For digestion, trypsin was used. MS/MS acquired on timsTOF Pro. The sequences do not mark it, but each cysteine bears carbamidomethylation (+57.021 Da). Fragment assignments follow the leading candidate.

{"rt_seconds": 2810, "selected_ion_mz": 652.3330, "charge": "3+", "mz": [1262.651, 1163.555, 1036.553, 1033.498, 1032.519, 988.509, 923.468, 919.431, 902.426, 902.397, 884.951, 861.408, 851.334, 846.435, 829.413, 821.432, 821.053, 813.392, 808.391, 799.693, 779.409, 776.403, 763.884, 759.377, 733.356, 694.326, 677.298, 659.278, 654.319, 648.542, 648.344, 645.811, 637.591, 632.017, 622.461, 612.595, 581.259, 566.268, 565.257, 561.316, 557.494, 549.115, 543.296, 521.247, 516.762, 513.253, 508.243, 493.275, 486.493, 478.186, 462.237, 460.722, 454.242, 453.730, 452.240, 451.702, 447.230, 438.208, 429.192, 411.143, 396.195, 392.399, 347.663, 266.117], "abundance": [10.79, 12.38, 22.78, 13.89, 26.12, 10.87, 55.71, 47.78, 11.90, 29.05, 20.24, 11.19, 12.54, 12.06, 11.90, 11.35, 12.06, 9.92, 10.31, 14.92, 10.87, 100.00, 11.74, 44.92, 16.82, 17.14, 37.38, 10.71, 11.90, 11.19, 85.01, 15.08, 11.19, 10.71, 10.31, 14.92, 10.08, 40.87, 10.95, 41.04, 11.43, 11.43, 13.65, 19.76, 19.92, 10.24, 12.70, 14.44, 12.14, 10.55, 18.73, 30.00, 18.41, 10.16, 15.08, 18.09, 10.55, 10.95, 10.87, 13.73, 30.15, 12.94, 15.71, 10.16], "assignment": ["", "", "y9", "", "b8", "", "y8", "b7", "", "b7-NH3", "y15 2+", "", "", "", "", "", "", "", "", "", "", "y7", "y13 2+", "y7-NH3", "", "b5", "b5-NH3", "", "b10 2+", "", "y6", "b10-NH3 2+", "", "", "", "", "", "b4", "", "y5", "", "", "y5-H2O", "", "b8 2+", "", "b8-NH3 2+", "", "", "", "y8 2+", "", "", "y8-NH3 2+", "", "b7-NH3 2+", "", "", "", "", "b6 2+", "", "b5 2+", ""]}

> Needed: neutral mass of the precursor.
1953.977 Da. Working: subtract the proton mass 1.00728 from the m/z, then multiply by 3.

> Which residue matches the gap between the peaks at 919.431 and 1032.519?
The distance between the peaks is 113.088, which fits the residue mass of leucine or isoleucine (L/I), 113.084.

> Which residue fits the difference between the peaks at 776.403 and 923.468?
The two peaks differ by 147.065; this matches phenylalanine (F), residue mass 147.068.

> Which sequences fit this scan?
WELHQPQLFQSETLAK, probability 99%

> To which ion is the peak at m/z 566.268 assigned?
The ion at m/z 566.268 is b4, corresponding to the first 4 residues (WELH), charge 1+.

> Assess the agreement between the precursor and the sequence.
The deviation from the calculated m/z of 652.3389 is -9.0 ppm.